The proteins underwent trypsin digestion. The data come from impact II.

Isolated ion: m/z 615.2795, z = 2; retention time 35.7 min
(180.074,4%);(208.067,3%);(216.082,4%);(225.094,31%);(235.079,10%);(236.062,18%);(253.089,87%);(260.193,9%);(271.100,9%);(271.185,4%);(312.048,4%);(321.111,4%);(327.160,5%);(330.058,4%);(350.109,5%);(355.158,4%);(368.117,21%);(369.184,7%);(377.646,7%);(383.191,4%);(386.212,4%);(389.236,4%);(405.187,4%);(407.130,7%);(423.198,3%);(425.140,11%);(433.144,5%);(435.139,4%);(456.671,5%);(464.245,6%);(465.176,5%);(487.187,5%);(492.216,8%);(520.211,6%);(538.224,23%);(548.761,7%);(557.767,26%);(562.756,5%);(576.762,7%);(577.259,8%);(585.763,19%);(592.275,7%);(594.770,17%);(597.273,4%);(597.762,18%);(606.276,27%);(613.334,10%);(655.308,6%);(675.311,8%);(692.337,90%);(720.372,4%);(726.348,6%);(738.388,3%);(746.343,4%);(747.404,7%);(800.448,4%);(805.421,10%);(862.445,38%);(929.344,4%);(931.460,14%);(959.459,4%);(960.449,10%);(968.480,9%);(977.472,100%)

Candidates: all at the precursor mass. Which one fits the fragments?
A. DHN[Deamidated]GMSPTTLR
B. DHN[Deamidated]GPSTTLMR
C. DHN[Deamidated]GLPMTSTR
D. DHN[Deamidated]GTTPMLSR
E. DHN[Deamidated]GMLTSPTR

C

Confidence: 99%
Ion assignments: b2-H2O = 235.079 | b2 = 253.089 | b3-H2O = 350.109 | b3 = 368.117 | internal N[Deamidated]GLP = 383.191 | b4-H2O = 407.130 | internal HN[Deamidated]GL = 423.198 | b4 = 425.140 | y4 = 464.245 | b5-H2O = 520.211 | b5 = 538.224 | y10-H2O++ = 548.761 | y10++ = 557.767 | p-H2O++ = 606.276 | y6-NH3 = 675.311 | y6 = 692.337 | y7 = 805.421 | y8 = 862.445 | y9-H2O = 959.459 | y9-NH3 = 960.449 | y9 = 977.472